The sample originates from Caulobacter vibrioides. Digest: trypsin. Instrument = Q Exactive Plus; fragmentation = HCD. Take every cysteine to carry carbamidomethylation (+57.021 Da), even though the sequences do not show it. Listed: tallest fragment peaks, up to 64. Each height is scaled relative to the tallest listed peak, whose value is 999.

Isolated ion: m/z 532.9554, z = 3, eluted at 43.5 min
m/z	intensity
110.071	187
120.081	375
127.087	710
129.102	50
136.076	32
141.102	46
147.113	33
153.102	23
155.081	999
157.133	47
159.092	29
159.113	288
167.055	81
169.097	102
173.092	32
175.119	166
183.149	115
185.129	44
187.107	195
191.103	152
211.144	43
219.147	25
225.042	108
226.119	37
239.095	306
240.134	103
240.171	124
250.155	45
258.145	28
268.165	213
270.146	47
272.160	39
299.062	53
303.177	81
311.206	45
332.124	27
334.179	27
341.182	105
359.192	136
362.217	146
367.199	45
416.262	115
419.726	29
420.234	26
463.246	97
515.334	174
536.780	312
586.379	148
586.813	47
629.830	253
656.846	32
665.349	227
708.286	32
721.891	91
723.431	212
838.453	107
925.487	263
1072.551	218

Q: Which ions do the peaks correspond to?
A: 155.08 b2; 127.09 a2; 120.08 immonium F; 536.78 y9^2; 159.11 int SV-CO; 925.49 y8; 629.83 y11^2; 665.35 y12^2; 1072.55 y9; 268.17 b3; 723.43 y6; 187.11 int SV; 110.07 immonium H; 515.33 y4; 175.12 y1; 362.22 y6^2; 240.17 a3; 416.26 y3; 183.15 int PL-CO; 838.45 y7; 240.13 int ASV-H2O; 169.10 int SV-H2O; 463.25 y8^2; 721.89 y13^2; 303.18 y2; 157.13 int LA-CO; 250.16 b3-H2O; 185.13 int LA; 211.14 int PL; 272.16 int LAS; 419.73 y7^2; 258.15 int ASV; 334.18 int SVF

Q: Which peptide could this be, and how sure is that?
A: GPLASVFSDHAVLQR
ID confidence: 0.99

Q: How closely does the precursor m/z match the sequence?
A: m/z (calc) = 532.9546; error = +1.5 ppm.

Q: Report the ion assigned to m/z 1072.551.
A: mz=1072.551; ion=y9; description=the last 9 residues (FSDHAVLQR), charge 1+